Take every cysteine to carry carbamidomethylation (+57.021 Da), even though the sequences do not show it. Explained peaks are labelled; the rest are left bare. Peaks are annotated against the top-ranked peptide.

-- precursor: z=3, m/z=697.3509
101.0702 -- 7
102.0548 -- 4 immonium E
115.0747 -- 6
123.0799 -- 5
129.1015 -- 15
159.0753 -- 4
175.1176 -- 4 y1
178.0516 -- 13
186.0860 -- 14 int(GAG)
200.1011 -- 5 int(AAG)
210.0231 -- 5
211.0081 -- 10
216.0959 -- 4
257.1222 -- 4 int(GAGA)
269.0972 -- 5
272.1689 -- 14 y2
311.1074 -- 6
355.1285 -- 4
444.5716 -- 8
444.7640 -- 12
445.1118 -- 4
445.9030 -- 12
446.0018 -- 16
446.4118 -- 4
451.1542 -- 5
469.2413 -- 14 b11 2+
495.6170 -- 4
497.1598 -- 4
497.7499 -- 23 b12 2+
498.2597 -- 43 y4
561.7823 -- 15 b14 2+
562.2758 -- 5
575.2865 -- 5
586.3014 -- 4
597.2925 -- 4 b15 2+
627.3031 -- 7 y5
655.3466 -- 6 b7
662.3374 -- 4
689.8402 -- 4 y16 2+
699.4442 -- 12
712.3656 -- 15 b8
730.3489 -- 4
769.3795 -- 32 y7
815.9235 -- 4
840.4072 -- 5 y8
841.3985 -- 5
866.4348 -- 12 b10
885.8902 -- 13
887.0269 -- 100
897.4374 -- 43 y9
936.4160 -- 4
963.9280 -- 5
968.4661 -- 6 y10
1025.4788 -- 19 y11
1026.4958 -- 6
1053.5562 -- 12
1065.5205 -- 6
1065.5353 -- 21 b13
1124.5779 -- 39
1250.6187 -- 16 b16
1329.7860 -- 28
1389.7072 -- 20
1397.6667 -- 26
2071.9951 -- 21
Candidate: LRGDAAAGPGAGAGAGAAAEPEPR (prob. 0.99)
Theoretical neutral mass: 2089.0301 Da; Precursor mass error: +0.4 ppm; Share of listed intensity explained: 41%; Backbone bonds with an ion: 14 of 23; From protein: Nucleoredoxin (Nxn, P97346); Position in protein: 60-83; Organism: Mus musculus; Order taken from the database: L1-A7, P9-G10, P21-E22

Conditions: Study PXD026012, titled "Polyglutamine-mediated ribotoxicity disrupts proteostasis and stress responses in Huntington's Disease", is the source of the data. The study covers Homo sapiens and Mus musculus. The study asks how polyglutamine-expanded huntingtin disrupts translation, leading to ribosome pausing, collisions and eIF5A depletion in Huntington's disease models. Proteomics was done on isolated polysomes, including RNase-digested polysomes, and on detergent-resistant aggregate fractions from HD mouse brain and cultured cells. Sample conditions: method: HCD, Orbitrap MS/MS peak list (MaxQuant). Enzyme used for proteolysis: trypsin. Peaks come from MaxQuant's processed lists, in which most multiply charged fragments are given as 1+.